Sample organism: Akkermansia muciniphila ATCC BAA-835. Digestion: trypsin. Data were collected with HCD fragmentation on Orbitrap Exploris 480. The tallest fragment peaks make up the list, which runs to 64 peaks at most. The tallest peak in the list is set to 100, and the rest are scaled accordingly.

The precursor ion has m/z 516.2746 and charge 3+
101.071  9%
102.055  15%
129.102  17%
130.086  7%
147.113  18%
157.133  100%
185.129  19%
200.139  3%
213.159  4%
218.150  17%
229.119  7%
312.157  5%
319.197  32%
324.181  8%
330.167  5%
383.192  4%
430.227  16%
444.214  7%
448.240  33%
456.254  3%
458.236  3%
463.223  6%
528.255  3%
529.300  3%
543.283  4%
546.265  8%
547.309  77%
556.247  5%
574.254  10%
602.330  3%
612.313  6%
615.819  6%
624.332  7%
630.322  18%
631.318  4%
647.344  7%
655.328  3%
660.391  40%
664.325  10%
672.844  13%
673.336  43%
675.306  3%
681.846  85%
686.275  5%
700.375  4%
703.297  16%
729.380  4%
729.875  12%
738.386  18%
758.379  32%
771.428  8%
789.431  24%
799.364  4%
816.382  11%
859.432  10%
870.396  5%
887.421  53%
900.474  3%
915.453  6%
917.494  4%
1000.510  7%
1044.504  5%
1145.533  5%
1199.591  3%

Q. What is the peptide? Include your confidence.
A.
* AIDRSSQEIVETAK | secure

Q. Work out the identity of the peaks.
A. {"101.071": "immonium Q", "102.055": "immonium E", "129.102": "y1-18", "130.086": "y1-17", "147.113": "y1", "157.133": "a2", "185.129": "b2", "200.139": "y2-18", "213.159": "internal IV", "218.150": "y2", "229.119": "internal ID", "312.157": "internal VET-18", "319.197": "y3", "330.167": "internal VET", "430.227": "y4-18", "444.214": "b8^2", "448.240": "y4", "456.254": "b4", "529.300": "y5-18", "543.283": "b5", "547.309": "y5", "602.330": "a6", "612.313": "b6-18", "615.819": "y11-17^2", "624.332": "y11^2", "630.322": "b6", "660.391": "y6", "672.844": "y12-18^2", "673.336": "y12-17^2", "681.846": "y12^2", "729.380": "y13-18^2", "729.875": "y13-17^2", "738.386": "y13^2", "758.379": "b7", "771.428": "y7-18", "789.431": "y7", "859.432": "a8", "870.396": "b8-17", "887.421": "b8", "900.474": "y8-17", "917.494": "y8", "1000.510": "b9"}

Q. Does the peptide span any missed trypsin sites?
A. After R4; 1 in total.

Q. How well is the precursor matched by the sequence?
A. We calculate m/z 516.2739, so the error is +1.4 ppm.